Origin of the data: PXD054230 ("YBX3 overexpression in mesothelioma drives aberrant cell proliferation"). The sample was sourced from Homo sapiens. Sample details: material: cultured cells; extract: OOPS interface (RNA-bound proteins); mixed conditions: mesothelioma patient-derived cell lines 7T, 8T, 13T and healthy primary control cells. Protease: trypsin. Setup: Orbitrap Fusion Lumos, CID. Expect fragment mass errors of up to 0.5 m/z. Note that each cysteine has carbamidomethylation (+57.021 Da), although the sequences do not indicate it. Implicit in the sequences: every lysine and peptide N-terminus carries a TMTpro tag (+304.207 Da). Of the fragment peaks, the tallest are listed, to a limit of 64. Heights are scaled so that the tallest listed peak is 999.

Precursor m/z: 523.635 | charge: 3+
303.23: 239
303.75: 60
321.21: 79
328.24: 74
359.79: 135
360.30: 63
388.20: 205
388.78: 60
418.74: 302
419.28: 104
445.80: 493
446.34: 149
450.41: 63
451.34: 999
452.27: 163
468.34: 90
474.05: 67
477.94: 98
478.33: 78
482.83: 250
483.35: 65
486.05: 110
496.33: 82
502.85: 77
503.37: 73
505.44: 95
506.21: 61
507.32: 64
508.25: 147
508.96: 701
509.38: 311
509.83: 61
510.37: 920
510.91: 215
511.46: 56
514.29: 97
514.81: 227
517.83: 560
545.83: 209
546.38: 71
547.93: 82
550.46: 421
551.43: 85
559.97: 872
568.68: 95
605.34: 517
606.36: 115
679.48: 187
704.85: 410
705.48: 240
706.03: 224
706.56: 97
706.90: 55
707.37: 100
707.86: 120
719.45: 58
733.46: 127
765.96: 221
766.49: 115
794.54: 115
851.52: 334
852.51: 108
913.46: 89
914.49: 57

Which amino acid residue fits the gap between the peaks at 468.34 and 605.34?
They sit 137.00 apart, and that matches histidine (H) (residue mass 137.06).

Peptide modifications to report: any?
None.

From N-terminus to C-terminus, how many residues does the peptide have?
It has 8 residues.

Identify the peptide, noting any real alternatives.
YHIGDEVK [99%]

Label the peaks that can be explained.
451.34 -> y1 | 510.37 -> b6++ | 559.97 -> b7++ | 517.83 -> parent-H2O+++ | 605.34 -> b2 | 445.80 -> b5++ | 550.46 -> y2 | 851.52 -> y5 | 482.83 -> y6++ | 303.23 -> b2++ | 388.20 -> b4++ | 679.48 -> y3 | 452.27 -> y1 isotope | 359.79 -> b3++ | 794.54 -> y4 | 606.36 -> b2 isotope | 852.51 -> y5 isotope | 468.34 -> b1

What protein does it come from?
Protein RRP5 homolog (PDCD11, Q14690), residues 497 to 504.